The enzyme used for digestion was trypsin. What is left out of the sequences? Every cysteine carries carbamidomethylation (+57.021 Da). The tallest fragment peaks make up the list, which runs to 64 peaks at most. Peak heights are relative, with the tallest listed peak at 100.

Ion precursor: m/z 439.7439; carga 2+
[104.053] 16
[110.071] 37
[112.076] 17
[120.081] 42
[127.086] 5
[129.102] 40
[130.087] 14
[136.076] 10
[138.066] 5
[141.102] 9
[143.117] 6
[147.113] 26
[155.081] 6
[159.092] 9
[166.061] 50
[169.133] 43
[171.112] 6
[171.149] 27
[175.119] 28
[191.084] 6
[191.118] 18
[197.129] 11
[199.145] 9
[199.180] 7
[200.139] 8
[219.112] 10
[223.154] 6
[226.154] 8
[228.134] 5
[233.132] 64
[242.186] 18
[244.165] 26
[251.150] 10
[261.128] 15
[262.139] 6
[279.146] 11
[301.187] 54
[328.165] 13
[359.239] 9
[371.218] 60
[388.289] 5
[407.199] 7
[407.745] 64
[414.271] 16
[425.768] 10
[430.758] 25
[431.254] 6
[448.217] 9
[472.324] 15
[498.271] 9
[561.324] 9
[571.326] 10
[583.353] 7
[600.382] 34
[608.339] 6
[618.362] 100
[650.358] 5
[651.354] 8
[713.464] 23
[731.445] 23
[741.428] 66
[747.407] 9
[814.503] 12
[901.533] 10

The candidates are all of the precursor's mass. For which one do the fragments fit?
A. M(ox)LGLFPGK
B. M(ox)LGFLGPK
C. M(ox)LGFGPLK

Candidate B.

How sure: near certain, 99%
Explained peaks:
y6 618.362
p-CH4SO²⁺ 407.745
a2 233.132
y3 301.187
imm F 120.081
y1-H2O 129.102
y1 147.113
y2 244.165
y7 731.445
imm M 104.053
y4 414.271
b2 261.128
y1-NH3 130.087
b2-CH4SO 197.129
b6-CH4SO 571.326
y2-H2O 226.154